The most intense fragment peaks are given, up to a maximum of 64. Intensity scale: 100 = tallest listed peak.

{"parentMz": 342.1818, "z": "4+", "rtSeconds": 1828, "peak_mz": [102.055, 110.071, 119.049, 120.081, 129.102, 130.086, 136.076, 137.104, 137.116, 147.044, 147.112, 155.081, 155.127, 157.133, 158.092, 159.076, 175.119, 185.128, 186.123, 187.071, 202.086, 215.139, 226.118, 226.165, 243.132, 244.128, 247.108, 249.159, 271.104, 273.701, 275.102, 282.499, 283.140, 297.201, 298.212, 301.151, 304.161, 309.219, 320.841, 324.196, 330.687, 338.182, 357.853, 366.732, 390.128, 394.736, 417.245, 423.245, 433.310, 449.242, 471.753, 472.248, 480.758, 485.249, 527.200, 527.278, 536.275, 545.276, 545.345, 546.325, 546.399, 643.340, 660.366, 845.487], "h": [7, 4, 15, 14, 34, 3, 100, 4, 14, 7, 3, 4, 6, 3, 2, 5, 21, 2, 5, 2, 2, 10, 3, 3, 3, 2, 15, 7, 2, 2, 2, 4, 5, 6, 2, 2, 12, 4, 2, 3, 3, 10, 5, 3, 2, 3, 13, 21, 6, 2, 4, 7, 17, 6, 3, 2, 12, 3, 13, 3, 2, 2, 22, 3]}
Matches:
  YLEN[+0.9840]GKDKLER - very high
Calculated mass: 1364.6936 Da
Precursor mass error: +3.3 ppm
Matched intensity: 59%
Bonds covered: 9 of 10
Labelled peaks: imm(E) at 102.055; imm(Y) at 136.076; y1-NH3 at 158.092; y1 at 175.119; int GK at 186.123; int LE-CO at 215.139; int LE at 243.132; int KD at 244.128; a2 at 249.159; y7+++ at 282.499; int N[+0.9840]GK at 301.151; y2 at 304.161; y8+++ at 320.841; y5++ at 330.687; y6++ at 394.736; y3 at 417.245; y7++ at 423.245; y8-H2O++ at 471.753; y8-NH3++ at 472.248; y8++ at 480.758; y9-H2O++ at 536.275; y9++ at 545.276; y4 at 545.345; y5-NH3 at 643.340; y5 at 660.366; y7 at 845.487

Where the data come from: The sample comes from Homo sapiens. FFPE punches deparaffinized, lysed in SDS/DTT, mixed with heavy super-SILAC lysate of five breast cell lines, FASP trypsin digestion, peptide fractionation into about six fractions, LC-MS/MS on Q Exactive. Sample conditions: material: breast tumour tissue (FFPE) spiked with super-SILAC mix. Digestion enzyme: trypsin. Fragmented using HCD.